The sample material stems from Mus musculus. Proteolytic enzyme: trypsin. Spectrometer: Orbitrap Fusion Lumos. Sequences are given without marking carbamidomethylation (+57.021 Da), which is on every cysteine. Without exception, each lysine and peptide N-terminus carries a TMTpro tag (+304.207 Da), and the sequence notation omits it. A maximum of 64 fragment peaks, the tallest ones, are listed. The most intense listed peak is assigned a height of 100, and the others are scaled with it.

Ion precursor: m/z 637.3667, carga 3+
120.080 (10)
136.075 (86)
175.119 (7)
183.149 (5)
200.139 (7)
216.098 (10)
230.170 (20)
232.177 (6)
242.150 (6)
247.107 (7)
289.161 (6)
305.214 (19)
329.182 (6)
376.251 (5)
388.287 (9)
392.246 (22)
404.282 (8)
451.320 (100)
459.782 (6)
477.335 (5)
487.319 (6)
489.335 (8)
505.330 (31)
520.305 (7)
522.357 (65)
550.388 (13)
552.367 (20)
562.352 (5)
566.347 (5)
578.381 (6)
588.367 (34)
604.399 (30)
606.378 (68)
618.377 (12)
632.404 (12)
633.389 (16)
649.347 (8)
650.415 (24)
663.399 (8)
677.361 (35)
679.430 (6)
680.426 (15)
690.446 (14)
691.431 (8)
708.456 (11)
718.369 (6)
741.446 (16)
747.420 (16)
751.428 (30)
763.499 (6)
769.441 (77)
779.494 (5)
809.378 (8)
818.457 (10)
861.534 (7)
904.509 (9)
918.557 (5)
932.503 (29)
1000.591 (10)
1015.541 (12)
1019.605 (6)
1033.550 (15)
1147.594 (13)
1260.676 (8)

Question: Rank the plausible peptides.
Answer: SLTYYTNLQAK
ID confidence: 0.99

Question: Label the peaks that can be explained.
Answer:
* 451.320 = y1
* 522.357 = y2
* 650.415 = y3
* 763.499 = y4
* 392.246 = b1
* 505.330 = b2
* 606.378 = b3
* 769.441 = b4
* 932.503 = b5
* 1033.550 = b6
* 1147.594 = b7
* 1260.676 = b8
* 632.404 = y3-H2O
* 633.389 = y3-NH3
* 487.319 = b2-H2O
* 588.367 = b3-H2O
* 751.428 = b4-H2O
* 1015.541 = b6-H2O
* 477.335 = a2
* 578.381 = a3
* 741.446 = a4
* 904.509 = a5
* 216.098 = internal TN
* 242.150 = internal LQ
* 329.182 = internal TNL
* 136.075 = immonium Y
* 305.214 = cleaved tag

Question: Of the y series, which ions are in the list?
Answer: y1, y2, y3 and y4.